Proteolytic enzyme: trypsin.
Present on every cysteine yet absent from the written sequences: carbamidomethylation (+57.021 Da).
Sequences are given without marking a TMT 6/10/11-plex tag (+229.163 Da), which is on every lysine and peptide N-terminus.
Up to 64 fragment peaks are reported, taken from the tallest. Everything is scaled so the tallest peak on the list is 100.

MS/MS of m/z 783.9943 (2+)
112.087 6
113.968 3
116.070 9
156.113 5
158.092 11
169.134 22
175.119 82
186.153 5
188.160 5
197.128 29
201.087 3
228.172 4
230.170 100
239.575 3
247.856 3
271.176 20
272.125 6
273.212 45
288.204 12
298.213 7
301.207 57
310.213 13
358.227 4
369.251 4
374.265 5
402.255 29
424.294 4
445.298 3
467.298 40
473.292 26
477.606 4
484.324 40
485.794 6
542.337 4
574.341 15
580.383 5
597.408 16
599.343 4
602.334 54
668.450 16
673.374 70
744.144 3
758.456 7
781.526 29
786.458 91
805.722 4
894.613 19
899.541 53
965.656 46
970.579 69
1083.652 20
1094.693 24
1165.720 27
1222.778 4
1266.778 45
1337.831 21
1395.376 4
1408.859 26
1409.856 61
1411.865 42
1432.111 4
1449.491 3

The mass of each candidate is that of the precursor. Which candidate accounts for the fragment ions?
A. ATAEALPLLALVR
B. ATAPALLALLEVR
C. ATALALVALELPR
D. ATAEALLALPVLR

D, ATAEALLALPVLR.

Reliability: 0.99
Interpreted peaks:
| m/z | ion |
|---|---|
| 112.087 | R-NH3 immonium |
| 158.092 | y1-NH3+ |
| 169.134 | internal-PV-CO |
| 175.119 | y1+ |
| 197.128 | internal-PV |
| 201.087 | internal-AE |
| 230.170 | tag ion |
| 271.176 | y2-NH3+ |
| 272.125 | internal-AEA |
| 273.212 | a1+ |
| 288.204 | y2+ |
| 298.213 | internal-ALL |
| 301.207 | b1+ |
| 310.213 | internal-LPV |
| 369.251 | internal-ALLA |
| 374.265 | a2+ |
| 402.255 | b2+ |
| 445.298 | a3+ |
| 467.298 | y4-NH3+ |
| 473.292 | b3+ |
| 484.324 | y4+ |
| 574.341 | a4+ |
| 580.383 | y5-NH3+ |
| 597.408 | y5+ |
| 602.334 | b4+ |
| 668.450 | y6+ |
| 673.374 | b5+ |
| 758.456 | a6+ |
| 781.526 | y7+ |
| 786.458 | b6+ |
| 894.613 | y8+ |
| 899.541 | b7+ |
| 965.656 | y9+ |
| 970.579 | b8+ |
| 1083.652 | b9+ |
| 1094.693 | y10+ |
| 1165.720 | y11+ |
| 1266.778 | y12+ |